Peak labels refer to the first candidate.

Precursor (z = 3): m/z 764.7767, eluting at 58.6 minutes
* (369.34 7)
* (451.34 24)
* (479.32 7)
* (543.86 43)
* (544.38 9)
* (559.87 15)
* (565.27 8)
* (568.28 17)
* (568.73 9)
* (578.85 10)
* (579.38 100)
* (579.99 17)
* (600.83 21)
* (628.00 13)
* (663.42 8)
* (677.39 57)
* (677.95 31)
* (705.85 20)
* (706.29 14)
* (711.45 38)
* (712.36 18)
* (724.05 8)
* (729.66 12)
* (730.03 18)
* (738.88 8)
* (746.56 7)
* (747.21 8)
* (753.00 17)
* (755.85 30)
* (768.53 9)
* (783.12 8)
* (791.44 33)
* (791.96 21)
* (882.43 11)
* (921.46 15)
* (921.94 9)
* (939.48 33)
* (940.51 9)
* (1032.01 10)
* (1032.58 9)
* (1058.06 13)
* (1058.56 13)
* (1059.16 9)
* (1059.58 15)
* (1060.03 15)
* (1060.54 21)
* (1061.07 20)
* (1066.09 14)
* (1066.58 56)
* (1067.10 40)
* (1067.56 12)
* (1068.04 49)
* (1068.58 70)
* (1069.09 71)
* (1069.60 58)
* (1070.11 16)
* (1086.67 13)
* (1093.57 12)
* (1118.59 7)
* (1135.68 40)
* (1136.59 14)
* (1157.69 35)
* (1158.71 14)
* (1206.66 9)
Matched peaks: b1++ at 369.34 | y1+ at 451.34 | b3++ at 479.32 | b4++ at 543.86 | y8++ at 568.28 | b5++ at 579.38 | b6++ at 628.00 | b7++ at 677.39 | b8++ at 705.85 | y3+ at 711.45 | y3+ isotope at 712.36 | y4+ at 768.53 | b10++ at 791.44 | y5+ at 882.43 | b12++ at 921.46 | y6+ at 939.48 | y6+ isotope at 940.51 | b4+ at 1086.67 | y8-NH3+ at 1118.59 | y8+ at 1135.68 | y8+ isotope at 1136.59 | b5+ at 1157.69 | b5+ isotope at 1158.71 | y9+ at 1206.66
Matches:
  [+304.2071]-K[+304.2071]YGEAPVGNGPYK[+304.2071] | 99%
Elemental formula: C87[13C]21H169N19[15N]6O28; Backbone bonds with an ion: 10 of 12; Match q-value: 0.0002; Source protein: Dipeptide-binding ABC transporter, periplasmic substrate-binding component (KY5_5211, A0A291QEU3); Position in protein: 206-218; Protein's organism: Streptomyces formicae; Neutral mass: 2291.308 Da

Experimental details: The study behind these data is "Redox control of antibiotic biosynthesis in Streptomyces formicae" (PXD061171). Organism of origin: Streptomyces formicae. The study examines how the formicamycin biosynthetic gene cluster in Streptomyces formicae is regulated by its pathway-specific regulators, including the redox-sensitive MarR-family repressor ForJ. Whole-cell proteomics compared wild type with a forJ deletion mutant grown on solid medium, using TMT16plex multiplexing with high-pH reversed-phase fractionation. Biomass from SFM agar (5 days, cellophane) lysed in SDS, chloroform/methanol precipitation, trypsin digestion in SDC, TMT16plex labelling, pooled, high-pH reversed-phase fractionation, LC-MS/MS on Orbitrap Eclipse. Sample details: material: whole-cell biomass; medium: SFM agar; time: 5 days growth. Digestion enzyme: trypsin. Tandem mass spectra were obtained on Orbitrap Eclipse by means of CID fragmentation. Fragments were measured at unit resolution, so match them within 0.5 m/z.